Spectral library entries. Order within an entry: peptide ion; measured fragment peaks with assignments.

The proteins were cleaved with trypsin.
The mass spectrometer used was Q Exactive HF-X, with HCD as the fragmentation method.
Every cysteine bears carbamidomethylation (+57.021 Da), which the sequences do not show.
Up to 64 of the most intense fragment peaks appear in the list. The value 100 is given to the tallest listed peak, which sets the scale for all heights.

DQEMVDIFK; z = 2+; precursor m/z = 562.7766
[104.055, 24] Imm-M
[110.062, 9]
[110.073, 9]
[120.083, 33] Imm-F
[129.068, 10]
[129.104, 29] y1-H2O
[130.088, 20] y1-NH3
[133.063, 100]
[136.078, 39]
[139.023, 11]
[143.120, 7]
[147.115, 37] y1
[157.136, 21]
[169.099, 7]
[171.151, 17]
[185.131, 10]
[199.147, 9]
[201.126, 9]
[209.059, 13]
[216.101, 11] a2
[226.085, 20] b2-H2O
[227.069, 34] b2-NH3
[230.117, 11]
[244.096, 73] b2
[252.113, 8]
[265.122, 11]
[285.160, 12]
[288.207, 14]
[293.118, 8]
[294.185, 49] y2
[296.093, 8]
[300.929, 9]
[304.154, 7]
[324.169, 7]
[328.191, 7] int. VDI
[346.148, 18] int. MVD
[356.113, 17] b3-NH3
[373.140, 23] b3
[407.271, 24] y3
[409.093, 21]
[423.244, 7]
[443.277, 7]
[457.178, 10]
[475.192, 14] int. EMVD
[496.257, 8] y8-H2O^2
[514.311, 14]
[518.147, 9]
[522.300, 47] y4
[554.293, 7]
[621.370, 41] y5
[684.416, 9]
[720.358, 10]
[721.365, 13]
[752.412, 45] y6
[754.399, 13]
[783.482, 13]
[820.446, 8]
[825.478, 7]
[854.469, 8]
[863.442, 13] y7-H2O
[881.456, 56] y7
[939.565, 14]
[968.567, 25]
[992.498, 9] y8-NH3
ID confidence: near certain, 99%